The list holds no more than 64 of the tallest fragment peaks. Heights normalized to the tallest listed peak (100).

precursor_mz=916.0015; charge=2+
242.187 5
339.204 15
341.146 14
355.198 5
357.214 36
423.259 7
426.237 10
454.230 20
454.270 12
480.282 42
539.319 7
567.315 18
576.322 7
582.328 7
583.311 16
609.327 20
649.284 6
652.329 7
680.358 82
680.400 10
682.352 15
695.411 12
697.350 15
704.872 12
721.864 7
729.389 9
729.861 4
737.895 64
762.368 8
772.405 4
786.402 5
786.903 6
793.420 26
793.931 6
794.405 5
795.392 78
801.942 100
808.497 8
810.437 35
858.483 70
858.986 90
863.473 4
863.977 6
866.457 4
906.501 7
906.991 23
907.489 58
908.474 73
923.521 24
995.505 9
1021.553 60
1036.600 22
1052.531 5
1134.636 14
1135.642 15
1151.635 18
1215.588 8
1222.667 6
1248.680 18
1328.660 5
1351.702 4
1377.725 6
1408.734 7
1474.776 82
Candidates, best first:
1. DLKPENLLIDAEGYLK 0.99
Mods: none
Monoisotopic mass: 1829.9775 Da
Precursor error: +6.0 ppm
Share of listed intensity explained: 89%
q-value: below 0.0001
Observed mass: 1829.988 Da
Residues the ladder does not order: L15-K16
Peak identities:
242.187 5 y2-H2O
339.204 15 b3-H2O
341.146 14 int. PEN
355.198 5 int. KPE
357.214 36 b3
423.259 7 y3
426.237 10 ?
454.230 20 int. PENL
454.270 12 b4
480.282 42 y4
539.319 7 ?
567.315 18 b10-H2O++
576.322 7 b10++
582.328 7 ?
583.311 16 b5
609.327 20 y5
649.284 6 ?
652.329 7 ?
680.358 82 y6
680.400 10 int. PENLLI
682.352 15 ?
695.411 12 ?
697.350 15 b6
704.872 12 b13++
721.864 7 ?
729.389 9 y13-NH3++
729.861 4 ?
737.895 64 y13++
762.368 8 ?
772.405 4 ?
786.402 5 b14++
786.903 6 b14++ 13C
793.420 26 b7-NH3
793.931 6 ?
794.405 5 ?
795.392 78 y7
801.942 100 y14++
808.497 8 ?
810.437 35 b7
858.483 70 y15++
858.986 90 y15++ 13C
863.473 4 ?
863.977 6 ?
866.457 4 ?
906.501 7 b8-NH3
906.991 23 parent-H2O++
907.489 58 parent-NH3++
908.474 73 y8
923.521 24 b8
995.505 9 ?
1021.553 60 y9
1036.600 22 b9
1052.531 5 ?
1134.636 14 y10
1135.642 15 y10 13C
1151.635 18 b10
1215.588 8 ?
1222.667 6 b11
1248.680 18 y11
1328.660 5 ?
1351.702 4 b12
1377.725 6 y12
1408.734 7 b13
1474.776 82 y13

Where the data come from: Organism(s): Adineta vaga. Experimental condition: material: whole animal soluble protein extract. enzyme=trypsin. Analysis was carried out on timsTOF Pro.